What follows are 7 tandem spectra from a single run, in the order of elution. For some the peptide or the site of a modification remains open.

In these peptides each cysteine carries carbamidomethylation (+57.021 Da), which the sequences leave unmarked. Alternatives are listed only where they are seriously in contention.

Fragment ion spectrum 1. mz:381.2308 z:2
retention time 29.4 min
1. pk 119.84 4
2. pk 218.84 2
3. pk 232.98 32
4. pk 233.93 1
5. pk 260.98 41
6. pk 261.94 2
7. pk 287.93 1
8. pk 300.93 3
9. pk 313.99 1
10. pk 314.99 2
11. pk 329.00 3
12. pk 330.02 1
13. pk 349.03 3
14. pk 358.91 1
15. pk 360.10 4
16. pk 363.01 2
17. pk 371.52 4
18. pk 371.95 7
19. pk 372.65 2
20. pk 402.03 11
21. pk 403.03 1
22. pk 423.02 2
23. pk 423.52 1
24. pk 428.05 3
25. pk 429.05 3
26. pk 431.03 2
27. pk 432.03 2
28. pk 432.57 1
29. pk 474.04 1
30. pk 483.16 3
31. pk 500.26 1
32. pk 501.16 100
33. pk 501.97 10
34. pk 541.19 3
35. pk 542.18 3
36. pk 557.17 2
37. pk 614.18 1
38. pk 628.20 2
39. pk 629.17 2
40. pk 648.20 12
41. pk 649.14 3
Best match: IFVTPGK (tentative, 60%)
Peak assignments: 501.16 -> y5 | 260.98 -> b2 | 232.98 -> a2 | 648.20 -> y6 | 402.03 -> y4 | 501.97 -> y5 13C | 360.10 -> b3 | 119.84 -> F immonium | 300.93 -> y3 | 483.16 -> y5-H2O | 541.19 -> b5-NH3 | 649.14 -> y6 13C | 403.03 -> y4 13C

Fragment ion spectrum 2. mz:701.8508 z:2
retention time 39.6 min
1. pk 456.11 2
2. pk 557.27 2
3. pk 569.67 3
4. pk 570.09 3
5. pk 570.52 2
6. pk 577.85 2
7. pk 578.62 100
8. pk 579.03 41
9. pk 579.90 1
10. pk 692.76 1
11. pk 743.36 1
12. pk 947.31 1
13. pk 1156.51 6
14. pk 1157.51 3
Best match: FVPDNSGETPLAR (fairly confident, 90%)
Theoretical neutral mass: 1401.6888 Da
Mass error: -1.3 ppm
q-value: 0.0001
Peak assignments: 578.62 -> y11^2 | 1156.51 -> y11 | 569.67 -> y11-H2O^2 | 1157.51 -> b11 | 456.11 -> y4 | 557.27 -> y5 | 743.36 -> y7 | 947.31 -> b9

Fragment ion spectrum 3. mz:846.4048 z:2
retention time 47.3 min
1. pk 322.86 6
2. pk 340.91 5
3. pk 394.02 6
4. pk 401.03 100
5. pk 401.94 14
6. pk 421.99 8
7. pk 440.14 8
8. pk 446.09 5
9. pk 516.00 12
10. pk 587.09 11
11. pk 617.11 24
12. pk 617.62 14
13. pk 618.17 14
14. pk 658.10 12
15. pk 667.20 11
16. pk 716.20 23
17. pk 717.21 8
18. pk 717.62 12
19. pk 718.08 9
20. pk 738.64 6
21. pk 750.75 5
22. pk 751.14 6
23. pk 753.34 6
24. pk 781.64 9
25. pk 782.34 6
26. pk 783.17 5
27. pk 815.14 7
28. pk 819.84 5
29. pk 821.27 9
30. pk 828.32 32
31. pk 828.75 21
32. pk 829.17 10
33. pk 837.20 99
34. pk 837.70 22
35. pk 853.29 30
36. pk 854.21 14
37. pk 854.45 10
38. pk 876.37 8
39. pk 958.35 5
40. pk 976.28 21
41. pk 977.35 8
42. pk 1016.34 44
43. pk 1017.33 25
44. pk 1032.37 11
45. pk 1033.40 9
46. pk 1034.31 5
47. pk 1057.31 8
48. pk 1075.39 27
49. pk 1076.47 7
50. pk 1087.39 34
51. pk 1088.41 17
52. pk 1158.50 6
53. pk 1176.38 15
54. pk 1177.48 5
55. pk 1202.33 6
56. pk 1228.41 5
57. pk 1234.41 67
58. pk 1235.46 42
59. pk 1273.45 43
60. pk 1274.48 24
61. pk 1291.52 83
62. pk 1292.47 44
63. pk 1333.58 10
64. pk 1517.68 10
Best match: EGATVFAYHVTDPER (confident, 99%)
Theoretical neutral mass: 1690.7951 Da
Mass error: -0.0 ppm
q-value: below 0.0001
Peak assignments: 401.03 -> y3 | 837.20 -> prec-H2O^2 | 1291.52 -> b12 | 1234.41 -> y10 | 1016.34 -> y8 | 1292.47 -> b12 13C | 1273.45 -> b12-H2O | 1235.46 -> y10 13C | 1087.39 -> y9 | 853.29 -> y7 | 1075.39 -> b10 | 1017.33 -> y8 13C | 617.11 -> y5 | 1274.48 -> b12-H2O 13C | 716.20 -> y6 | 976.28 -> b9 | 1088.41 -> y9 13C | 1176.38 -> b11 | 617.62 -> y10^2 | 401.94 -> y3 13C | 854.21 -> y7 13C | 516.00 -> y4 | 717.62 -> y12^2 | 658.10 -> b7-H2O or y11-H2O^2 | 587.09 -> b6-H2O | 667.20 -> y11^2 | 1517.68 -> b14 | 1333.58 -> y11 | 821.27 -> b8-H2O | 1057.31 -> b10-H2O | 717.21 -> y6 13C | 440.14 -> b5-H2O | 977.35 -> b9 13C | 1076.47 -> b10 13C | 753.34 -> y13^2 | 1158.50 -> b11-H2O | 340.91 -> b4-H2O | 958.35 -> b9-H2O | 1177.48 -> b11 13C

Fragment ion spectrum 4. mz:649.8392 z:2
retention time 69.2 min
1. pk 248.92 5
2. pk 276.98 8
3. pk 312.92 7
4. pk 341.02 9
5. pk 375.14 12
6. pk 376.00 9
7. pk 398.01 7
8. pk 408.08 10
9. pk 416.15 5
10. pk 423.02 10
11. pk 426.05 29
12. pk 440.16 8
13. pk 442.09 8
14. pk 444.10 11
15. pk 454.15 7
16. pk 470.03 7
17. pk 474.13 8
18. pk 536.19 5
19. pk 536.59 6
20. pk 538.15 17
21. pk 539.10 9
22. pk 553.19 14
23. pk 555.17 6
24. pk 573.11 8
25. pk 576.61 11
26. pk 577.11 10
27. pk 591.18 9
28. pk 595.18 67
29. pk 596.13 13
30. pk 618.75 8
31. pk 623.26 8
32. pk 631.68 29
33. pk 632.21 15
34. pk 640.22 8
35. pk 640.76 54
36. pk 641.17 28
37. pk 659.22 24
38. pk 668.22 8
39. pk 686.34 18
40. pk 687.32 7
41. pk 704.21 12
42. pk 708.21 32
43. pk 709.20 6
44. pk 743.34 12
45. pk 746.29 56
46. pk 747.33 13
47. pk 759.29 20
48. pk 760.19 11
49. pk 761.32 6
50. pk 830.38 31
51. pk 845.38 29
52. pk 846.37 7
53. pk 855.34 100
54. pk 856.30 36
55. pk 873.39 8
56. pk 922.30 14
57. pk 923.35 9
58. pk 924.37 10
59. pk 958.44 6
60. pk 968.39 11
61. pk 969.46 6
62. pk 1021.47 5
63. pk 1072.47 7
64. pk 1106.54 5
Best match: AGTTIFIGDTFR (confident, 99%)
Theoretical neutral mass: 1297.6667 Da
Mass error: -2.2 ppm
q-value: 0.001
Peak assignments: 855.34 -> y7 | 595.18 -> y5 | 640.76 -> prec-H2O^2 | 856.30 -> y7 13C | 708.21 -> y6 | 426.05 -> b5-H2O | 686.34 -> b7-H2O | 538.15 -> y4 | 596.13 -> y5 13C | 704.21 -> b7 | 743.34 -> b8-H2O | 968.39 -> y8 | 444.10 -> b5 | 423.02 -> y3 | 591.18 -> b6 | 573.11 -> b6-H2O | 312.92 -> b4-H2O | 709.20 -> y6 13C | 761.32 -> b8 | 969.46 -> y8 13C | 416.15 -> a5 | 1106.54 -> b11-H2O

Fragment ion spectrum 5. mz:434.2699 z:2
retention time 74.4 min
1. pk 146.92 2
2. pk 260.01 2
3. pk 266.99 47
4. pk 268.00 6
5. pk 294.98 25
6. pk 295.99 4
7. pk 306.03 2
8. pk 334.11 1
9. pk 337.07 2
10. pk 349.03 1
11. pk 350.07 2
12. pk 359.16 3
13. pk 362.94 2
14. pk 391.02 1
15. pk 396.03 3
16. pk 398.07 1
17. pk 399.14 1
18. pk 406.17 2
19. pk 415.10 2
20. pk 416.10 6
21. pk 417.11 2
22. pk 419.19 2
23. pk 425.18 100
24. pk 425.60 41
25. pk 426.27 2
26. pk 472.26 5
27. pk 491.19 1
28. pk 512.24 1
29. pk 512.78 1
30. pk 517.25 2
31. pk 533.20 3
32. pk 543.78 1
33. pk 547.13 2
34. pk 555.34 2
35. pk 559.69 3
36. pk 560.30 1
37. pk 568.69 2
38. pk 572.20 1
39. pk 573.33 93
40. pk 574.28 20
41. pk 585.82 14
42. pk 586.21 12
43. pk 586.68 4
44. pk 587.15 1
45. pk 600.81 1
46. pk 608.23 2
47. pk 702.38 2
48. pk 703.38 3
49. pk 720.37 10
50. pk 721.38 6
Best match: FFTLVLK (confident, 99%)
Theoretical neutral mass: 866.5266 Da
Mass error: -1.5 ppm
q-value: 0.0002
Peak assignments: 425.18 -> prec-H2O^2 | 573.33 -> y5 | 266.99 -> a2 | 294.98 -> b2 | 574.28 -> y5 13C | 720.37 -> y6 | 721.38 -> b6 | 472.26 -> y4 | 396.03 -> b3 | 359.16 -> y3 | 260.01 -> y2

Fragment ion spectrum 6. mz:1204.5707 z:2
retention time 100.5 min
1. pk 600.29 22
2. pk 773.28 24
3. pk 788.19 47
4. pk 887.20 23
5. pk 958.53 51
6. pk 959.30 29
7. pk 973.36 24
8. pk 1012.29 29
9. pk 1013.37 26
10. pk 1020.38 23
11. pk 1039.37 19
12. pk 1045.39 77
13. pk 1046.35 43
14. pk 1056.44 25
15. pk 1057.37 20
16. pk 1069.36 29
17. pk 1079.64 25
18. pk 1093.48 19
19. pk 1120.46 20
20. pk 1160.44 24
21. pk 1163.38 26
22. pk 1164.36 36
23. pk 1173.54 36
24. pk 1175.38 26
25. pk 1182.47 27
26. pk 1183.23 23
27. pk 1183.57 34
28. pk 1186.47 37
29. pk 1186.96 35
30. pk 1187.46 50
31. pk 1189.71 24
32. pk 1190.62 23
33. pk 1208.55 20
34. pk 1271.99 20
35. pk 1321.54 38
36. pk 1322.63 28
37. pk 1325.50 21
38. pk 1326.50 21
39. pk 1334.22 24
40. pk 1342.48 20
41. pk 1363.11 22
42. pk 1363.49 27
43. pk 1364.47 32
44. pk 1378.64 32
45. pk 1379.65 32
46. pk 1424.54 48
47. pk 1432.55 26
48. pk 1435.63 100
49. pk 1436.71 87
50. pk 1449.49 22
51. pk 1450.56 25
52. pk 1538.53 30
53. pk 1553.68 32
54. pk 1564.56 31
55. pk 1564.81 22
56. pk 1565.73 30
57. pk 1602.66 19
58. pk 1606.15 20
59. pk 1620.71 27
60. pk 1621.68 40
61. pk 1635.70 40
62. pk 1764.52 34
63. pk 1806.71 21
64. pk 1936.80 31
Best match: TWNLEEAEGGLYSGIWEATPGK (confident, 99%)
Theoretical neutral mass: 2407.1332 Da
Mass error: -2.6 ppm
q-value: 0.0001
Peak assignments: 1435.63 -> y14 | 1436.71 -> y14 13C | 1045.39 -> y10 | 958.53 -> y9 | 788.19 -> y7 | 1046.35 -> y10 13C | 1635.70 -> y16 | 1321.54 -> y12 | 1764.52 -> y17 | 1379.65 -> y13 13C | 1378.64 -> y13 | 1564.56 -> y15 | 1012.29 -> b9-H2O | 1069.36 -> b10-H2O | 1322.63 -> y12 13C | 1620.71 -> b15 | 1182.47 -> b11-H2O | 1363.49 -> b12 | 1432.55 -> b13-H2O | 1450.56 -> b13 | 773.28 -> b6 | 973.36 -> b8 | 1806.71 -> b16 | 1208.55 -> y11 | 1602.66 -> b15-H2O

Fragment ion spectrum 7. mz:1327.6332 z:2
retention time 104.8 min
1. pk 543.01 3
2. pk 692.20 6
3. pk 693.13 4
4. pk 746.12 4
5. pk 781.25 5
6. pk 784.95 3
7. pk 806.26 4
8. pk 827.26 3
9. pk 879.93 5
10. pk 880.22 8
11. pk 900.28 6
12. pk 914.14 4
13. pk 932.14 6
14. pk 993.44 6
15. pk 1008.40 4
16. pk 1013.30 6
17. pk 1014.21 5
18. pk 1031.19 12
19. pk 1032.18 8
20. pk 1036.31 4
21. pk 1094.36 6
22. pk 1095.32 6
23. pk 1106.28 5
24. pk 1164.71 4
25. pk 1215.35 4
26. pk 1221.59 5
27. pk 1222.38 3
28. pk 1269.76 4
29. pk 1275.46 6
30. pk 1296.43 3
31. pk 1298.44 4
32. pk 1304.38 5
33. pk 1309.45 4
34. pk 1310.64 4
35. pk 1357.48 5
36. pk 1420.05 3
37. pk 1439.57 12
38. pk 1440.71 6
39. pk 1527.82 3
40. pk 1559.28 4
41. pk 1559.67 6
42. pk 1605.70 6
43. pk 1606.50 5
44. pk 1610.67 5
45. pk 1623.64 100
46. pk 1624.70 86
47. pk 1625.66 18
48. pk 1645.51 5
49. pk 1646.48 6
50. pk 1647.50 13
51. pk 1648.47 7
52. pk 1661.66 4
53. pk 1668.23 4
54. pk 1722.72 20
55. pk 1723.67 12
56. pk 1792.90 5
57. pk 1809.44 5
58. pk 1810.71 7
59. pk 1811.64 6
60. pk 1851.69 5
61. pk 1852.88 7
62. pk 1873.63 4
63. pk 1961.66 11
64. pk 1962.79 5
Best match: AMADDEGLEVPSPTFTLVQSYDLR (fairly confident, 90%)
Theoretical neutral mass: 2653.2581 Da
Mass error: -2.4 ppm
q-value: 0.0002
Peak assignments: 1623.64 -> y14 | 1624.70 -> y14 13C | 1722.72 -> y15 | 1439.57 -> y12 | 1031.19 -> b10 | 1723.67 -> y15 13C | 1032.18 -> b10 13C | 880.22 -> y7 | 1852.88 -> y16 13C | 932.14 -> b9 | 1013.30 -> b10-H2O | 993.44 -> y8 | 1440.71 -> y12 13C | 1094.36 -> y9 | 1605.70 -> y14-H2O | 781.25 -> y6 | 1851.69 -> y16 | 1606.50 -> y14-H2O 13C | 914.14 -> b9-H2O | 1215.35 -> b12 | 1661.66 -> b16 | 1873.63 -> b18

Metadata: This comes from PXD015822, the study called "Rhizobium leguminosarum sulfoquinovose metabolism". The sample derives from Rhizobium cf. leguminosarum. Digest: trypsin. MS2 spectra: CID, acquired on LTQ Orbitrap Elite. Expect fragment mass errors of up to 0.5 m/z.